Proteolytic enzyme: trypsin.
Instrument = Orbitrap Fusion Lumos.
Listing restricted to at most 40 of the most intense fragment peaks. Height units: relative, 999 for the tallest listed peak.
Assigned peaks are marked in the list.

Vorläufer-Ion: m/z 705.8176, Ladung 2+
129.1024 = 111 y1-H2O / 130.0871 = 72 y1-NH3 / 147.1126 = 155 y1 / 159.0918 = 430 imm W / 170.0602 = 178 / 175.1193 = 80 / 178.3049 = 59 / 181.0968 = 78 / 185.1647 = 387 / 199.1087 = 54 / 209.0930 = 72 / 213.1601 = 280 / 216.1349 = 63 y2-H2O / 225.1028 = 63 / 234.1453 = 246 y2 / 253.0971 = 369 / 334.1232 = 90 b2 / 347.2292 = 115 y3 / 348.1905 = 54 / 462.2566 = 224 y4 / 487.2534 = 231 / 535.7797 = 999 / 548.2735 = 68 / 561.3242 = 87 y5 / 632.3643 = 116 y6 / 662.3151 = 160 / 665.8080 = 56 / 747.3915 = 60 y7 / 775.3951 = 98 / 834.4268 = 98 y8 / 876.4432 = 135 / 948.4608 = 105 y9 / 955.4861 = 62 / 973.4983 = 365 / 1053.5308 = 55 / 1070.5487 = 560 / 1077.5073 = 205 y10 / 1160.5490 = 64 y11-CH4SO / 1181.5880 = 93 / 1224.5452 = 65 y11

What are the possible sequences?
WM[+15.9949]ENSDAVDLSK [very high]

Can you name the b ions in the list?
b2.

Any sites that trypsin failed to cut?
It has none.

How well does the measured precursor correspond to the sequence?
Error +5.2 ppm vs. calculated m/z 705.8139.